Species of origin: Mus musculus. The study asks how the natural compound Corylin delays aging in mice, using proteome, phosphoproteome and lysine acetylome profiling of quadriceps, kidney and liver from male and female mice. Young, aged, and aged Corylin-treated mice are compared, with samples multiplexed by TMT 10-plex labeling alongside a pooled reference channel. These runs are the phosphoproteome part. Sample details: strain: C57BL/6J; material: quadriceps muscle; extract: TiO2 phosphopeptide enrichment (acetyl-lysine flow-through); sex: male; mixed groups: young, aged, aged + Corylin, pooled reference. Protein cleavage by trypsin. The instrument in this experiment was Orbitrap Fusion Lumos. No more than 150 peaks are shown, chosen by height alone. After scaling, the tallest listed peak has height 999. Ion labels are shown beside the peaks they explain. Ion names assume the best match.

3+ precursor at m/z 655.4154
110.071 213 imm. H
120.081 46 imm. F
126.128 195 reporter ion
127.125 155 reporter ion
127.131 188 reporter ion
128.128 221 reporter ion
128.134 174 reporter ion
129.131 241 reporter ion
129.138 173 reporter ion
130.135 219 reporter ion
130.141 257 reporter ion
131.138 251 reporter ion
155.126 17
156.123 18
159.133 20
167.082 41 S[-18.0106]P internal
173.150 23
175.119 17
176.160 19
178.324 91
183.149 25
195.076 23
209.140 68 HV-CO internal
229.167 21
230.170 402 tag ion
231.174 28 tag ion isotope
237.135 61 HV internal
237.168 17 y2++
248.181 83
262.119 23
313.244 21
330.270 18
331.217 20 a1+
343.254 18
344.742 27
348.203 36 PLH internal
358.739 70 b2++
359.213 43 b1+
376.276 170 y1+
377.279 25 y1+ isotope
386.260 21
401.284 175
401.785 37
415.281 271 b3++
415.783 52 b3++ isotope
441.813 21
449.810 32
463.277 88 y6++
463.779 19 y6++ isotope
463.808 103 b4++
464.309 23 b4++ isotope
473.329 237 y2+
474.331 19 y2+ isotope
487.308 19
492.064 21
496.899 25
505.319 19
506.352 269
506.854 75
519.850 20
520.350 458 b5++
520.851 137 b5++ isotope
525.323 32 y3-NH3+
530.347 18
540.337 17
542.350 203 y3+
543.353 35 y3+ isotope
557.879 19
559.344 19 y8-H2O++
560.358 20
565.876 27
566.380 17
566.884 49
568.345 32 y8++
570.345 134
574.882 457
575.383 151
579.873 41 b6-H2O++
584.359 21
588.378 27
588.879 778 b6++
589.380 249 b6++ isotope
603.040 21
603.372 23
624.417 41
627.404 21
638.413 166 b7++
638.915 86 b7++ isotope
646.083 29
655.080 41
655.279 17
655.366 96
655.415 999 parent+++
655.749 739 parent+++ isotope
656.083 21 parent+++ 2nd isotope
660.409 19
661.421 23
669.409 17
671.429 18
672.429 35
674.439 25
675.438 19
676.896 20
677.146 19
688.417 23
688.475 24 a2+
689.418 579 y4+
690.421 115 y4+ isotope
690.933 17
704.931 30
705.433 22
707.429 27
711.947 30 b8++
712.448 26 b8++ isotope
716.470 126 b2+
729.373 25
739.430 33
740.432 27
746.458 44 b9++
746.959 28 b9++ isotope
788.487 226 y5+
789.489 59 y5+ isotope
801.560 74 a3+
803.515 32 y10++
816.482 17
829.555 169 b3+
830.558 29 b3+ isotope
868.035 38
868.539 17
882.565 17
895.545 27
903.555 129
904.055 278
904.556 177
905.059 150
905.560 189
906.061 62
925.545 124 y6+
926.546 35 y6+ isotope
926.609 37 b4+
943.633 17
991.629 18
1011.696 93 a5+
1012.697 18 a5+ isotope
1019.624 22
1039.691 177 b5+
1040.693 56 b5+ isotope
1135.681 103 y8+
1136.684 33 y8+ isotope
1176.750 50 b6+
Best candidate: [+229.1629]-EK[+229.1629]IPLHVFS[-18.0106]PK[+229.1629] - 0.90
Monoisotopic mass: 1963.2227 Da
Mass error: +0.8 ppm
Intensity explained: 72%
Backbone bonds with an ion: 10 of 10
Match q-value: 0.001
Order taken from the database: none